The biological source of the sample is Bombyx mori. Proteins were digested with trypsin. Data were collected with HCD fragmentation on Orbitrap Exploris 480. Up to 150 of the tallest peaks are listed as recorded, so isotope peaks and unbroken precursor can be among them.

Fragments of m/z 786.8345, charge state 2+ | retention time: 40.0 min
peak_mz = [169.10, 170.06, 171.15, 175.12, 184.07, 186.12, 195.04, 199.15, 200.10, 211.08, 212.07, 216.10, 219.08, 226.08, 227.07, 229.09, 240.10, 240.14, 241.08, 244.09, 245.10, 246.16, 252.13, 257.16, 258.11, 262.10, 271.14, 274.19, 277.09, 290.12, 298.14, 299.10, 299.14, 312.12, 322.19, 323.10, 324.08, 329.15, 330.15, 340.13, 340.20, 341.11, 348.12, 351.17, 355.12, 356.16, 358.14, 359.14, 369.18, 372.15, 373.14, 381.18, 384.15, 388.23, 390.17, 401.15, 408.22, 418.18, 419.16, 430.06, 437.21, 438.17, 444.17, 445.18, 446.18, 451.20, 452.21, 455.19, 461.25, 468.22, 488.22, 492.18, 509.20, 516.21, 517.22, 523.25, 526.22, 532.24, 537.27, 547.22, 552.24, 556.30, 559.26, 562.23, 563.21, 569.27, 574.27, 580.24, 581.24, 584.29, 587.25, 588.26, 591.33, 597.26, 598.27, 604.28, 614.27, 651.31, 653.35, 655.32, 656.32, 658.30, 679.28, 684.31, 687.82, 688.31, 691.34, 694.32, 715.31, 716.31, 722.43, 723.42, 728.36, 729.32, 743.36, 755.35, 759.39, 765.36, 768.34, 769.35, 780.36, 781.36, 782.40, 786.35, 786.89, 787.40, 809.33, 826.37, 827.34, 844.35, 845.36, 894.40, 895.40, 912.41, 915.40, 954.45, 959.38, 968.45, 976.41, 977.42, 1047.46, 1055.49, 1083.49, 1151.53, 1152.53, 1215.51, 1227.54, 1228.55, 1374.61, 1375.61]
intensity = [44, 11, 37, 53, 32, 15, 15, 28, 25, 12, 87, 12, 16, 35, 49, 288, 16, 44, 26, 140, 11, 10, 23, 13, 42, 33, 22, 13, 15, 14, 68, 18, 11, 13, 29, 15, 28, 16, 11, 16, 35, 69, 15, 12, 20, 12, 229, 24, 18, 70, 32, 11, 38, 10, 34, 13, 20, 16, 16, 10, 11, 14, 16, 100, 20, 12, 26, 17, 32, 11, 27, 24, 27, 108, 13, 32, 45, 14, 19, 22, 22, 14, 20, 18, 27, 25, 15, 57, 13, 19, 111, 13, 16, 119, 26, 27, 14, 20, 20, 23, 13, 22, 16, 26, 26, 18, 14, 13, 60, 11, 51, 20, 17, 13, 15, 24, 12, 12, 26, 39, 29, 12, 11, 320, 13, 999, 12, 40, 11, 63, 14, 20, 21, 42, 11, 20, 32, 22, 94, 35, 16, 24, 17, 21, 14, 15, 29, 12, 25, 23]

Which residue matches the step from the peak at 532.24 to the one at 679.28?
That is a gap of 147.04, so it matches methionine (M) with oxidation (residue mass 147.04).

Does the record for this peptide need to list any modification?
Yes. To be listed: oxidation on M10.

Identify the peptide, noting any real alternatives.
NNEPAAPAEM[+15.9949]AAQEN - 99%

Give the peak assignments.
262.10 y_2
390.17 y_3
532.24 y_5
679.28 y_6
976.41 y_9
1047.46 y_10
1215.51 y_12
229.09 b_2
358.14 b_3
455.19 b_4
526.22 b_5
597.26 b_6
694.32 b_7
765.36 b_8
894.40 b_9
244.09 y_2-H2O
372.15 y_3-H2O
373.14 y_3-NH3
444.17 y_4-NH3
912.41 y_9-CH4SO
959.38 y_9-NH3
1151.53 y_12-CH4SO
211.08 b_2-H2O
212.07 b_2-NH3
340.13 b_3-H2O
341.11 b_3-NH3
438.17 b_4-NH3
509.20 b_5-NH3
580.24 b_6-NH3
569.27 a_6
240.14 int. PAA
271.14 int. AAQ
290.12 int. M[+15.9949]AA
298.14 int. EPA
329.15 int. AQE
348.12 int. AEM[+15.9949]
369.18 int. EPAA
408.22 int. PAAPA
418.18 int. M[+15.9949]AAQ
419.16 int. AEM[+15.9949]A
445.18 int. PAEM[+15.9949]
516.21 int. PAEM[+15.9949]A
537.27 int. PAAPAE
587.25 int. PAEM[+15.9949]AA
245.10 y_2-H2O isotope
299.14 int. EPA isotope
359.14 b_3 isotope
446.18 int. PAEM[+15.9949] isotope
517.22 int. PAEM[+15.9949]A isotope
581.24 b_6-NH3 isotope
588.26 int. PAEM[+15.9949]AA isotope
598.27 b_6 isotope
895.40 b_9 isotope
1152.53 y_12-CH4SO isotope